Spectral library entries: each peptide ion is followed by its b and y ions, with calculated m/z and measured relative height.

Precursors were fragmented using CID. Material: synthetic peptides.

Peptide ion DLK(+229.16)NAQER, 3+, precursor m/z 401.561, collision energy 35
175.12	310	y1
229.12	310	b2
293.69	310	b3++
304.16	207	y2
309.15	172	y5++
350.71	207	b4++
386.23	999	b5++
432.22	758	y3
450.26	103	b6++
487.78	620	y6++
503.26	207	y4
514.78	138	b7++
544.32	34	y7++
586.38	207	b3
617.30	276	y5

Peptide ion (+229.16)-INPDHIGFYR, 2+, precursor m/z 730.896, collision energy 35
343.25	120	b1
403.72	70	b5++
457.30	160	b2
460.26	10	b6++
485.25	10	y3
488.77	90	b7++
542.27	50	y4
554.35	20	b3
559.77	30	y9++
562.31	90	b8++
643.84	40	b9++
655.36	40	y5
669.38	949	b4
792.42	999	y6
806.44	90	b5
907.44	30	y7
919.52	60	b6
976.54	10	b7
1004.49	230	y8
1118.54	230	y9
1123.61	30	b8
1286.67	60	b9

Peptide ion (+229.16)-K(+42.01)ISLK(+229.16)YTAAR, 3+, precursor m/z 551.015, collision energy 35
175.12	220	y1
246.16	20	y2
300.70	70	b3++
317.19	40	y3
400.28	400	b1
418.24	60	y4
469.78	100	y6++
513.36	150	b2
526.33	120	y7++
535.87	999	b5++
569.84	360	y8++
581.30	120	y5
600.39	70	b3
617.40	400	b6++
626.38	739	y9++
667.93	539	b7++
713.48	220	b4
938.56	10	y6
1138.68	10	y8
1251.76	10	y9

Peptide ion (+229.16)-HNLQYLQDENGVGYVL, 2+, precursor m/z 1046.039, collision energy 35
367.23	20	b1
481.27	30	b2
550.32	10	y5
594.36	50	b3
607.34	20	y6
621.33	100	b8++
685.85	60	b9++
721.39	40	y7
722.41	160	b4
742.87	100	b10++
771.38	649	b11++
820.92	450	b12++
849.43	719	b13++
850.43	90	y8
885.48	230	b5
930.96	589	b14++
965.46	50	y9
980.49	999	b15++
998.56	240	b6
1093.52	30	y10
1126.62	220	b7
1206.60	20	y11
1241.65	190	b8
1369.66	20	y12
1370.69	120	b9
1484.73	80	b10
1497.72	10	y13
1541.75	30	b11
1640.82	40	b12
1697.84	20	b13
1860.91	10	b14

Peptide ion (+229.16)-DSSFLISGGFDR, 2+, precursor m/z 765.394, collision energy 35
290.15	20	y2
319.65	10	y6++
345.20	450	b1
376.19	100	y7++
432.23	140	b2
437.21	30	y3
494.24	60	y4
519.26	230	b3
549.78	10	y10++
551.26	190	y5
638.29	719	y6
666.33	609	b4
751.37	619	y7
779.41	999	b5
864.46	410	y8
892.50	849	b6
979.53	350	b7
1011.53	250	y9
1036.55	90	b8
1093.57	180	b9
1098.56	240	y10
1185.59	689	y11
1240.64	60	b10
1355.67	859	b11

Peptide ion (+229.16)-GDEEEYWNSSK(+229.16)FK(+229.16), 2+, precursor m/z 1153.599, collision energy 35
376.28	159	y1
402.22	349	b2
523.34	270	y2
531.26	174	b3
584.86	16	y6++
660.30	349	b4
677.90	48	y7++
759.43	206	y8++
789.35	967	b5
823.95	159	y9++
880.60	206	y3
888.47	143	y10++
892.43	190	b11++
952.41	904	b6
952.99	999	y11++
965.96	238	b12++
967.63	412	y4
1010.51	174	y12++
1054.67	555	y5
1138.49	285	b7
1168.71	476	y6
1252.53	365	b8
1339.56	143	b9
1354.79	619	y7
1426.60	63	b10
1517.85	539	y8
1646.89	254	y9
1775.94	190	y10
1783.85	159	b11
1904.98	285	y11
1930.92	222	b12

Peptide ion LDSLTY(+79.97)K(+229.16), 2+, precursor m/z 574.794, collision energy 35
229.12	60	b2
316.15	140	b3
376.28	420	y1
417.22	230	y4++
429.23	80	b4
460.74	480	y5++
518.25	110	y6++
530.28	120	b5
619.31	549	y2
720.35	999	y3
773.31	60	b6
833.44	70	y4
920.47	60	y5

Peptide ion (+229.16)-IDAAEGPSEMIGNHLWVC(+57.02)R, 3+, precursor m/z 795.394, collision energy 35
335.15	118	y2
343.25	176	b1
434.22	215	y3
435.72	118	y6++
458.28	313	b2
492.75	59	y7++
521.26	98	y8++
529.32	196	b3
577.80	157	y9++
600.36	313	b4
620.30	999	y4
643.32	255	y10++
707.84	196	y11++
729.40	999	b5
733.38	627	y5
751.36	255	y12++
826.40	705	b14++
828.39	215	y14++
870.44	313	y6
883.47	666	b7
892.91	411	y15++
963.95	411	y17++
970.50	196	b8
975.98	333	b16++
984.48	176	y7
1021.46	157	y18++
1025.52	372	b17++
1041.50	901	y8
1099.55	353	b9
1105.53	137	b18++
1154.59	215	y9
1230.59	235	b10
1285.63	98	y10
1343.67	176	b11
1400.69	39	b12
1414.67	20	y11
1501.70	39	y12
1514.74	78	b13